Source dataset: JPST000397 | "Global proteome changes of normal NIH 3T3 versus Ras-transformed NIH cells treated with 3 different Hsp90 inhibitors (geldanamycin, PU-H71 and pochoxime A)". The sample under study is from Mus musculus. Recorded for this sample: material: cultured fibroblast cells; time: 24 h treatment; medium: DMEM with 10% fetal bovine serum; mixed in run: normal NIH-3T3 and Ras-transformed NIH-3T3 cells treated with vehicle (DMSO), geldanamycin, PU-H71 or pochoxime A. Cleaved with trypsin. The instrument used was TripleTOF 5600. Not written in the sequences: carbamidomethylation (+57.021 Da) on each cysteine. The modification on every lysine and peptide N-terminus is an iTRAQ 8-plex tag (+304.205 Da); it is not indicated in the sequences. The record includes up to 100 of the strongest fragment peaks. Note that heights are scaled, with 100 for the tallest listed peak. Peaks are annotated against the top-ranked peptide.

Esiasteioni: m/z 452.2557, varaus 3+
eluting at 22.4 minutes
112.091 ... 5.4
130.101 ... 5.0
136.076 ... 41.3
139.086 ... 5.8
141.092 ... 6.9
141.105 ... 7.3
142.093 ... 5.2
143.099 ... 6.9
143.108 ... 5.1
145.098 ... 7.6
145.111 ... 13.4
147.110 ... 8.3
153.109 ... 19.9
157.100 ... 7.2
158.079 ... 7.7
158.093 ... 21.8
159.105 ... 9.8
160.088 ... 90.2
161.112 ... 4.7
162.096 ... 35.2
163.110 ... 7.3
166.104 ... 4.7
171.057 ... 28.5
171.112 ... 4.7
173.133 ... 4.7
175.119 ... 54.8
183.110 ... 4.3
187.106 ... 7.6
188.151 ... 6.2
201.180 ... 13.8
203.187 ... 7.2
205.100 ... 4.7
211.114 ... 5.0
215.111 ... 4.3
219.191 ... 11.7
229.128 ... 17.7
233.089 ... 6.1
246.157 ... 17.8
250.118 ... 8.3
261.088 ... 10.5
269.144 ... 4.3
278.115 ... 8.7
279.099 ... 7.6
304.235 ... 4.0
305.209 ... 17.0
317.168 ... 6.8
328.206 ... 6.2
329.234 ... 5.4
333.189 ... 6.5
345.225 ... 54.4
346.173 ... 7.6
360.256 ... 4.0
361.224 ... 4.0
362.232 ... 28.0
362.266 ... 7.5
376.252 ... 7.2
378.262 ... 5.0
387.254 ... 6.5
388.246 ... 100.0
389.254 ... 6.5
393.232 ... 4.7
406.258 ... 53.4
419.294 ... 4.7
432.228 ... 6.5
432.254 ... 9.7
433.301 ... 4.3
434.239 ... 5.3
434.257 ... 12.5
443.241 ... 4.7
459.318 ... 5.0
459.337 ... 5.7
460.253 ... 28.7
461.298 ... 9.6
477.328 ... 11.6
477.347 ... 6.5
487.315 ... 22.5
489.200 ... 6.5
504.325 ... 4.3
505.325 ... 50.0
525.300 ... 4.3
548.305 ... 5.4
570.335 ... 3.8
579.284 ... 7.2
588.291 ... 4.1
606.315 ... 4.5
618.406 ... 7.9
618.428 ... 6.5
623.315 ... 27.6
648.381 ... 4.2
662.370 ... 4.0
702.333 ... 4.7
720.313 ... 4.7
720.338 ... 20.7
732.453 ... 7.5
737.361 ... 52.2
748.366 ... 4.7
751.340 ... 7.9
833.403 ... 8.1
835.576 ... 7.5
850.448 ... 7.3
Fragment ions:
m/z 136.08: imm(Y)
m/z 158.09: y1-NH3
m/z 175.12: y1
m/z 229.13: y2-NH3
m/z 246.16: y2
m/z 345.23: y3
m/z 378.26: a1
m/z 406.26: b1
m/z 460.25: y4
m/z 477.33: a2
m/z 487.32: b2-H2O
m/z 505.33: b2
m/z 618.41: b3
m/z 623.32: y5
m/z 720.34: y6-NH3
m/z 732.45: b4
m/z 737.36: y6
m/z 833.40: y7-NH3
m/z 850.45: y7
Proposed peptides: {"TVINYDVAR": "99%"}
Mods: only the fixed ones; Molecular formula: C53[13C]7H99N16[15N]O18; Calculated mass: 1353.7559 Da; Precursor mass error: -7.8 ppm; Share of listed intensity explained: 39%; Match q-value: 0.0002; Protein match: ATP-dependent RNA helicase DDX42 (Ddx42, Q810A7); Location: 569-577